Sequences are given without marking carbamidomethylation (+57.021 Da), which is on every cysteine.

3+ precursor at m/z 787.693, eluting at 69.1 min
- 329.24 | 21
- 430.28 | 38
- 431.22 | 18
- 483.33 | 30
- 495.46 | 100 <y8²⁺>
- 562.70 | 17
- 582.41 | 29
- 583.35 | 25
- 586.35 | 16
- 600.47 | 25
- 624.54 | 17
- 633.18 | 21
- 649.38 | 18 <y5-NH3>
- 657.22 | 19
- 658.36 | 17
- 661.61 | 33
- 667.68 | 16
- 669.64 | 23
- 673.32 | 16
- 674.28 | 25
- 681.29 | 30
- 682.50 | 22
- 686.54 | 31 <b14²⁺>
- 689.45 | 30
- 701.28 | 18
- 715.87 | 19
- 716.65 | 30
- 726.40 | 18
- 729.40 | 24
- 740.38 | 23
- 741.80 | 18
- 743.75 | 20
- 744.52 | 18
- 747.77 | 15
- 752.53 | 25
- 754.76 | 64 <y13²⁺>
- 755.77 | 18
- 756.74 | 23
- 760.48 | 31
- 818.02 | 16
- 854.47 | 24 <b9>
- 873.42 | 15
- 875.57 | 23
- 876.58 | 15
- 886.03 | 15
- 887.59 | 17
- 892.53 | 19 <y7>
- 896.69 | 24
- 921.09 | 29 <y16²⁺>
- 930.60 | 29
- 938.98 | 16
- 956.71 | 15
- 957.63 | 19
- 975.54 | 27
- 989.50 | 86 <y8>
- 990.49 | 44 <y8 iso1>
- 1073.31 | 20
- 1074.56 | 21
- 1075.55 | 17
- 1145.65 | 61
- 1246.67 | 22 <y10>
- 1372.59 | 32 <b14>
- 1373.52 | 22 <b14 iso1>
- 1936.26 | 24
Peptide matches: {"GGMGSMYGIGGFWAPPEDYQLK": "low"}
Neutral mass: 2360.057 Da

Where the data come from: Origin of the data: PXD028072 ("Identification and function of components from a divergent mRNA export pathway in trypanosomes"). The specimen is from Trypanosoma cruzi Dm28c. Affinity-purified proteins were run into 4–12% NuPAGE gel, silver-stained, excised and digested in-gel with trypsin; peptides were analysed by nano LC-MS/MS on C18 with an Orbitrap (data-dependent CID). Experimental condition: strain: Dm28c; treatment: pull-down bait TcSub2. The peptides result from digestion with trypsin. The peptides were measured on LTQ Orbitrap XL ETD. Fragments were measured at unit resolution, so match them within 0.5 m/z.